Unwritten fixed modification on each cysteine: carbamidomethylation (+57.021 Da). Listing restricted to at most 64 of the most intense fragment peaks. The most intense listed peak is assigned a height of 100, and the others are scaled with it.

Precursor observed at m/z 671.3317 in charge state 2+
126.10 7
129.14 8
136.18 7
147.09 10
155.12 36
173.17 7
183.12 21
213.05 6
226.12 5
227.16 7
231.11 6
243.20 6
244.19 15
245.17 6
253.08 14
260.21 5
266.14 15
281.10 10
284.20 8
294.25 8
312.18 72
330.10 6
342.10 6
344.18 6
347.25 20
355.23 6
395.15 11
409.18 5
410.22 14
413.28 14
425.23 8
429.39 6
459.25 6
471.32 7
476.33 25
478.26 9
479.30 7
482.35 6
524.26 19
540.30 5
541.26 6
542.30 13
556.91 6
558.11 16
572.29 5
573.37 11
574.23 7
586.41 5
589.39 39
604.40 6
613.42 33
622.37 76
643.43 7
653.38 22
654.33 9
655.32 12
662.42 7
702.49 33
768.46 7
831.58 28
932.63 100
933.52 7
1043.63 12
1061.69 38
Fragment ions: 147.09 -> y1, 260.21 -> y2, 347.25 -> y3, 476.33 -> y4, 589.39 -> y5, 702.49 -> y6, 831.58 -> y7, 932.63 -> y8, 1061.69 -> y9, 281.10 -> b2, 410.22 -> b3, 129.14 -> y1-H2O, 243.20 -> y2-NH3, 459.25 -> y4-NH3, 1043.63 -> y9-H2O, 183.12 -> b2-H3PO4, 312.18 -> b3-H3PO4, 413.28 -> b4-H3PO4, 542.30 -> b5-H3PO4, 655.32 -> b6-H3PO4, 768.46 -> b7-H3PO4, 253.08 -> a2, 622.37 -> p-H3PO4 2+, 662.42 -> p-H2O 2+, 933.52 -> y8 isotope
Peptide call: S[+79.9663]LETEILESLK (0.99)
PTMs: phosphorylation on S1 | Precursor mass error: +0.9 ppm | Intensity explained: 62% | Cleavages seen: 9 of 10 | From protein: Nestin (NES, P48681) | Residues: 820-830 | Protein's organism: Homo sapiens | Neutral mass: 1340.649 Da

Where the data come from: Source organism: Homo sapiens. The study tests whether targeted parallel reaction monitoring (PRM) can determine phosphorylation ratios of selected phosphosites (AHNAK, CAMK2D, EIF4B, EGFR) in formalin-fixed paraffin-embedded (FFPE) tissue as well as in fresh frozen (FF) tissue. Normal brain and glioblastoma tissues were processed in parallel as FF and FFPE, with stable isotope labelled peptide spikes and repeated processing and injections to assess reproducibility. The sample: material: formalin-fixed paraffin-embedded brain tissue; clinical group: glioblastoma multiforme. These spectra were measured on Orbitrap Fusion Lumos. Fragment tolerance: 0.5 m/z.